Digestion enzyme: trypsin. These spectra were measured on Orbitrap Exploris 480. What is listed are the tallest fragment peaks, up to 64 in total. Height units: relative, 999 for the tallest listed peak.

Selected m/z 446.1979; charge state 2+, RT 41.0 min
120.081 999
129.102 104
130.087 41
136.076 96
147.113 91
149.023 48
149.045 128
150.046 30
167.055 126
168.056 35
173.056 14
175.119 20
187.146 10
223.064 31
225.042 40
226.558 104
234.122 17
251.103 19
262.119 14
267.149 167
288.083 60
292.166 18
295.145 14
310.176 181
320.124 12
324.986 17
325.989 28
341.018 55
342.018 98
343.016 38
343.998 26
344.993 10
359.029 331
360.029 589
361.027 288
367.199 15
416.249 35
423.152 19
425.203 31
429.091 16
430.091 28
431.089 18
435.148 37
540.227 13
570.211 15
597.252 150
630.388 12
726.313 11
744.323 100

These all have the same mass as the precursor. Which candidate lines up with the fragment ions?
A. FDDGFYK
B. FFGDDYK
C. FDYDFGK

FFGDDYK, labeled B.

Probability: 0.99
Fragment annotation:
120.08 imm F
129.10 y1-H2O
130.09 y1-NH3
136.08 imm Y
147.11 y1
173.06 internal GD
267.15 a2
288.08 internal GDD
292.17 y2-H2O
295.15 b2
310.18 y2
320.12 internal FGD
425.20 y3
435.15 internal FGDD
540.23 y4
597.25 y5
726.31 y6-H2O
744.32 y6